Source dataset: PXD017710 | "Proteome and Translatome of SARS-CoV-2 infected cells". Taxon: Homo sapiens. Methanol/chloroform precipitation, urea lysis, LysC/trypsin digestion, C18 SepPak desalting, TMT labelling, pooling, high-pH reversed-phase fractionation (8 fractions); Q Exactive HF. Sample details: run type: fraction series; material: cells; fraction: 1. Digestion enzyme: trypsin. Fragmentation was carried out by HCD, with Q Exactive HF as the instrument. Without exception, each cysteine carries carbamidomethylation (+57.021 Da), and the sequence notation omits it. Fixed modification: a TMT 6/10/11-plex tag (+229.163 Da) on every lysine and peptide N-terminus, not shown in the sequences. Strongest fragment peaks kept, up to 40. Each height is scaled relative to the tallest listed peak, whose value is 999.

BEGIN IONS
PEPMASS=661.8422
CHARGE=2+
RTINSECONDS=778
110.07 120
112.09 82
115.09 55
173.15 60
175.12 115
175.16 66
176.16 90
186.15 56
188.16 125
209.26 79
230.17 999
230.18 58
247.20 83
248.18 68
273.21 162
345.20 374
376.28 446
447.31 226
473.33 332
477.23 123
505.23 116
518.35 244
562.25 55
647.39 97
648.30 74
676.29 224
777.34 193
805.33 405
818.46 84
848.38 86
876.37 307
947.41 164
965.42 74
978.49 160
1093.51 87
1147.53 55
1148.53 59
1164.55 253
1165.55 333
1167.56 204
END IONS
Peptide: DCGNEAAK, 99%
Error: -0.3 ppm
Explained intensity: 63%
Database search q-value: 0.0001
From protein: Mitochondrial amidoxime reducing component 2 (MTARC2, Q969Z3)
Position in protein: 159-166
Observed mass: 1321.670 Da
Stretches of unproven order: none
Matched peaks: 230.17 -> intact tag, 345.20 -> b(1), 376.28 -> y(1), 447.31 -> y(2), 477.23 -> a(2), 505.23 -> b(2), 518.35 -> y(3), 562.25 -> b(3), 647.39 -> y(4), 648.30 -> a(4), 676.29 -> b(4), 777.34 -> a(5), 805.33 -> b(5), 818.46 -> y(6), 848.38 -> a(6), 876.37 -> b(6), 947.41 -> b(7), 978.49 -> y(7)